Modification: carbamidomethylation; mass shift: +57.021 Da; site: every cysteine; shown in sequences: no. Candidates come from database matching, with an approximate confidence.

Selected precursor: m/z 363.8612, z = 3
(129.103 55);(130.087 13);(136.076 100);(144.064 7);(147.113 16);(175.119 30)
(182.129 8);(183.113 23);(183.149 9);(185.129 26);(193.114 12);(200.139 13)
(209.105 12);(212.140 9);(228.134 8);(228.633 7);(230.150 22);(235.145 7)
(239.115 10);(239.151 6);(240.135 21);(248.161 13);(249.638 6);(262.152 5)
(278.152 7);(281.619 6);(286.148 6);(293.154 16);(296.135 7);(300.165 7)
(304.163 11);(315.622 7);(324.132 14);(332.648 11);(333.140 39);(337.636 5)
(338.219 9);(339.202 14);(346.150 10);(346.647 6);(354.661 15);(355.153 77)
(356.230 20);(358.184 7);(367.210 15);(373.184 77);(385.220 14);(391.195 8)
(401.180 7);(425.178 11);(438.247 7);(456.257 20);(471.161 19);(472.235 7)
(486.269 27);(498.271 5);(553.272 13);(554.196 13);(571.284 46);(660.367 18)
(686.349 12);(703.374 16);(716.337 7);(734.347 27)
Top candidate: KQVYDAHTK
Match probability: 99%
Lower-ranked matches: none found
Mods: none | Elemental formula: C48H76N14O15 | Theoretical neutral mass: 1088.5615 Da | Precursor error: +0.3 ppm | Share of listed intensity explained: 46% | Bond coverage: 6 of 8 | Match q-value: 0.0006 | Measured neutral mass: 1088.562 Da | Cleavage: one end was not made by the enzyme | Stretches of unproven order: K1-V3
Assigned peaks: 136.076 [immonium Y], 129.103 [y1-H2O], 571.284 [y5], 734.347 [y6], 230.150 [y2-H2O], 240.135 [b2-NH3], 456.257 [y4], 356.230 [b3], 147.113 [y1], 367.210 [y3-H2O], 324.132 [internal DAH], 339.202 [b3-NH3], 385.220 [y3], 248.161 [y2], 553.272 [y5-H2O], 130.087 [y1-NH3], 193.114 [y3^2], 425.178 [internal DAHT], 338.219 [b3-H2O], 472.235 [b8^2], 716.337 [y6-H2O], 228.633 [y4^2], 438.247 [y4-H2O], 358.184 [parent-NH3^3], 239.151 [b2-H2O], 286.148 [y5^2]

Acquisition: In terms of species, the sample is from Homo sapiens. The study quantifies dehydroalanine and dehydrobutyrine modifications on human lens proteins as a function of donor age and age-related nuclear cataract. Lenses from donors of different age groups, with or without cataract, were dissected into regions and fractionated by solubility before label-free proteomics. Proteins were proteolysed with trypsin. Instrument: Q Exactive; fragmentation: HCD.